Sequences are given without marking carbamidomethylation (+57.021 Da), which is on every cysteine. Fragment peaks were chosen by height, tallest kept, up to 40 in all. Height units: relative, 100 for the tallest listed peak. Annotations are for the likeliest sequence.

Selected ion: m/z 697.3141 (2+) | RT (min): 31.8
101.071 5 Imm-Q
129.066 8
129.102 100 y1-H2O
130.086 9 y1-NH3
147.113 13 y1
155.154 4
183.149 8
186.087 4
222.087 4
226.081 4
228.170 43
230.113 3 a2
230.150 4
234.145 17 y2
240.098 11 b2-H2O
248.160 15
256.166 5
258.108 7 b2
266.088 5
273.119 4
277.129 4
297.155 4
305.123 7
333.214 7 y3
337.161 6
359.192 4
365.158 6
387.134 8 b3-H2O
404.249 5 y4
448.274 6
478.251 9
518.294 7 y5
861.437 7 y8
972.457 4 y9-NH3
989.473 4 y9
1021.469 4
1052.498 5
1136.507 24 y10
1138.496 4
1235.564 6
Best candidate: EQM(ox)QDDINAVSK
Assignment confidence: 0.99
Other contenders: none in contention
Molecular formula: C55H92N16O24S | Theoretical neutral mass: 1392.6191 Da | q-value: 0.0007 | Neutral mass: 1392.614 Da | Stretches of unproven order: E1-Q2, D5-I7

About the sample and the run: Species: Chlorella vulgaris. Pellets bead-homogenised in TRIS/NaCl/TCEP buffer with CHAPS rinse; acetone precipitation, TCEP reduction, iodoacetamide alkylation, trypsin digestion, C18 stage-tip desalting; nano-LC reversed-phase C18 245 min gradient on Q Exactive, DDA Top10 HCD, label-free. Sample details: material: whole cells; treatment: spark discharge; extract: pellet; time: directly processed. The proteins were cleaved with trypsin. MS/MS on Q Exactive, fragmentation by HCD.